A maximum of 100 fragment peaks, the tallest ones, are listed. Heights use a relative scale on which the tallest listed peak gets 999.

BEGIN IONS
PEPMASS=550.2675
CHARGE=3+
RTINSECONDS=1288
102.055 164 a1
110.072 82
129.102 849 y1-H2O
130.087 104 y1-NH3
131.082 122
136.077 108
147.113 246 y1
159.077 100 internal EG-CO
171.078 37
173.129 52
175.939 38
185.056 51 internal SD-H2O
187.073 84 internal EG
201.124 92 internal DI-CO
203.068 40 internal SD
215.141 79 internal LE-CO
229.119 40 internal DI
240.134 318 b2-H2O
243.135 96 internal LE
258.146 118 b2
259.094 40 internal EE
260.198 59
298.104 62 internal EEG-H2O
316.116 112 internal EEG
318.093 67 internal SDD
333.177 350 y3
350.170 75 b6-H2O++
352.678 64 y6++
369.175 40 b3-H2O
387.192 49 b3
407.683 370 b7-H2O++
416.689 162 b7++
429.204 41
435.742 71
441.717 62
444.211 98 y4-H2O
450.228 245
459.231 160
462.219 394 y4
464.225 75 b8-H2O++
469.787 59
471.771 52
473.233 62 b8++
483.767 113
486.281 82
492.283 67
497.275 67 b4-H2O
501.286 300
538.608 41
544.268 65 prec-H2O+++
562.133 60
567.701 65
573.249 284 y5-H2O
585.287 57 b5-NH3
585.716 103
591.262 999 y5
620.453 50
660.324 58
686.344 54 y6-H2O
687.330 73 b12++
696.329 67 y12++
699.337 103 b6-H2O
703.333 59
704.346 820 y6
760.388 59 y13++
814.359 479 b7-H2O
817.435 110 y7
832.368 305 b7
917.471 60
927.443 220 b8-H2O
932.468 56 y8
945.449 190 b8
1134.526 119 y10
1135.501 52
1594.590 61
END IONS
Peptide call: EKEKSDDILEEGEK [0.99]
Modified residues: none; Precursor error: -2.0 ppm; Share of listed intensity explained: 78%; Cleavages seen: 12 of 13; Organism: Homo sapiens; Observed mass: 1647.781 Da; Residues the ladder does not order: S5-D6

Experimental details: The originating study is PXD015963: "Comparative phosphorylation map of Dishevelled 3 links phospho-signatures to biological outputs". Sampled organism(s): Homo sapiens. Conditions of this sample: strain: HEK293T; material: cells, anti-FLAG immunoprecipitate (DVL3 gel band); genotype: FLAG-DVL3 overexpression; treatment: CK2α co-expression; extract: TiO2 phosphopeptide enrichment. Protease used: trypsin. For these measurements the instrument was LTQ Orbitrap Elite and fragmentation was done by HCD.